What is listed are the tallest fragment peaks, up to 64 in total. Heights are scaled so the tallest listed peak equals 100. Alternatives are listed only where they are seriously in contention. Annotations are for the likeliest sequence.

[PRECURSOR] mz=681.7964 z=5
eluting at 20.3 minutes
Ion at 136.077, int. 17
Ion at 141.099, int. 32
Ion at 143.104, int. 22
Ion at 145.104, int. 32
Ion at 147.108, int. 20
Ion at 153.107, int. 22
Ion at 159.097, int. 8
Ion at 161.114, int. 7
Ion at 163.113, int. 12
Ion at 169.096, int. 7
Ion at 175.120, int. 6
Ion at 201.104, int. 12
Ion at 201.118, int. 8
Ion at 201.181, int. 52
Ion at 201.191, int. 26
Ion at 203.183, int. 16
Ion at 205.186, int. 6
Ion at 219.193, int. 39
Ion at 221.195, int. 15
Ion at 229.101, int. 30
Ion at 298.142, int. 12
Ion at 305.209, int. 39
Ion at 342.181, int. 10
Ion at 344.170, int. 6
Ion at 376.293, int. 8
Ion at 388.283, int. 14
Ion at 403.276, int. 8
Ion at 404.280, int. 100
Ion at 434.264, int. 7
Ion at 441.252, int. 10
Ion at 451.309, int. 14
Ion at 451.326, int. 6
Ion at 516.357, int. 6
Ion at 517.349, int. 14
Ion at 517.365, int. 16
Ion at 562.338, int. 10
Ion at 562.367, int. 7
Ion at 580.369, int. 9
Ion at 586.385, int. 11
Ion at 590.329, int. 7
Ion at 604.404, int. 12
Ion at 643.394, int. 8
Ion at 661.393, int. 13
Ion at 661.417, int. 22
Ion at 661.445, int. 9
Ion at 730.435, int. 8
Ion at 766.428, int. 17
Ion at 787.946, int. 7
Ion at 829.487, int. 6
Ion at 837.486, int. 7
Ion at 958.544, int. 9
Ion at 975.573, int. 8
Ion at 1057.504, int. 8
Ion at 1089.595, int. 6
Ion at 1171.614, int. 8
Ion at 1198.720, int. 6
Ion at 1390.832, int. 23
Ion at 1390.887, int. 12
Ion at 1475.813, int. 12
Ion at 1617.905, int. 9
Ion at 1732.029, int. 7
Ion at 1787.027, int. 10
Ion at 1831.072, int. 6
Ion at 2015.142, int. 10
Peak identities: 451.33 y1+ +K[iTRAQ8plex], 580.37 y2+ +E, 766.43 y4+ +GE, 1198.72 y5+ +K[iTRAQ8plex], 1475.81 y7+ +NY, 787.95 y8++ +V, 837.49 y9++ +V, 1787.03 y10+ +I, 2015.14 y12+ +PM, 404.28 b1+ +[iTRAQ8plex]-V, 517.37 b2+ +I, 604.40 b3+ +S, 661.42 b4+ +G, 958.54 b7+ +PAE, 1390.83 b8+ +K[iTRAQ8plex], 1732.03 b11+ +PMI, 1831.07 b12+ +V, 586.39 b3-H2O+, 376.29 a1+, 342.18 PMI internal, 441.25 PMIV internal, 730.44 PAEK[iTRAQ8plex] internal, 136.08 imm Y
Interpretation: [iTRAQ8plex]-VISGPAEK[iTRAQ8plex]PMIVVNYK[iTRAQ8plex]GEEK[iTRAQ8plex] [confident]
Modifications: an iTRAQ 8-plex tag on the N-terminus, an iTRAQ 8-plex tag on K8, an iTRAQ 8-plex tag on K16 and an iTRAQ 8-plex tag on K20; Precursor error: -10.8 ppm; Matched intensity: 36%; Backbone bonds with an ion: 14 of 19; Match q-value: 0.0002; Protein: Heat shock cognate 70 kDa protein (Ahy_B06g081994, A0A444YMG7); Observed mass: 3403.946 Da

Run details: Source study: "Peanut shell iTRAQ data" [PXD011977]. Species sampled: Arachis hypogaea. Recorded for this sample: run type: fraction series; material: shell; extract: high-pH reversed-phase peptide fraction; itraq channels: mixed treatment conditions. Proteins were proteolysed with trypsin. Instrument used: TripleTOF 5600.